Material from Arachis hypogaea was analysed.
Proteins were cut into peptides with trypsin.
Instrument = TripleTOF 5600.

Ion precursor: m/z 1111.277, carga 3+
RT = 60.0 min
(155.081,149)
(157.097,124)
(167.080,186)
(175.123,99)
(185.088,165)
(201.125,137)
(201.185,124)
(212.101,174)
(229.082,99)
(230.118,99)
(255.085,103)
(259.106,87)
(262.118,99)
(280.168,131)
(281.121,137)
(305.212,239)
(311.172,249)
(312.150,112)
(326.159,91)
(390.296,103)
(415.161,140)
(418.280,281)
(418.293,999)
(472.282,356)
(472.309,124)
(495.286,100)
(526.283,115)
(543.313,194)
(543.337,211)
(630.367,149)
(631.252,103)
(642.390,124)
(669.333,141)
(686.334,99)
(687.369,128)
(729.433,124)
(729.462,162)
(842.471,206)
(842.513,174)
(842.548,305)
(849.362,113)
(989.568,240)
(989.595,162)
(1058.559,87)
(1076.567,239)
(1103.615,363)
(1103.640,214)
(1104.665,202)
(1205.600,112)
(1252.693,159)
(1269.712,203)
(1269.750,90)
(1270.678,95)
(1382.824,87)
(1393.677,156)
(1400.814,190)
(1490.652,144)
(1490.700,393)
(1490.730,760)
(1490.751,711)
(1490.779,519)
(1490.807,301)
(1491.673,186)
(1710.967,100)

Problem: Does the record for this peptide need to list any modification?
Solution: Modified: yes (an iTRAQ 8-plex tag on the N-terminus).

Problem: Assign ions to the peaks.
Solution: 472.282 is y4, 543.313 is y5 +A, 642.390 is y6 +V, 842.471 is y8 +AE, 1076.567 is y10 +SF, 1205.600 is y11 +E, 1393.677 is y13 +GM, 1490.730 is y14 +P, 418.293 is b1 +[+304.2054]-I, 630.367 is b3 +PD, 729.433 is b4 +V, 842.513 is b5 +L, 989.595 is b6 +F, 1103.640 is b7 +N, 1400.814 is b10 +PSL, 1058.559 is y10-H2O, 1269.712 is b9-H2O, 1270.678 is b9-NH3, 1382.824 is b10-H2O, 1710.967 is b13-H2O, 390.296 is a1, 415.161 is int. PGME, 305.212 is cleaved tag

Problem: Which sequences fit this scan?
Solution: [+304.2054]-IPDVLFNPSLVQTIPGMESFAEVAPSIR
ID confidence: confident

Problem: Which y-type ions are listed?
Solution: y4, y5, y6, y8, y10, y11, y13 and y14.

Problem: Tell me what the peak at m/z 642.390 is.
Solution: Peak m/z 642.390 -> y6: the last 6 residues (VAPSIR), charge 1+.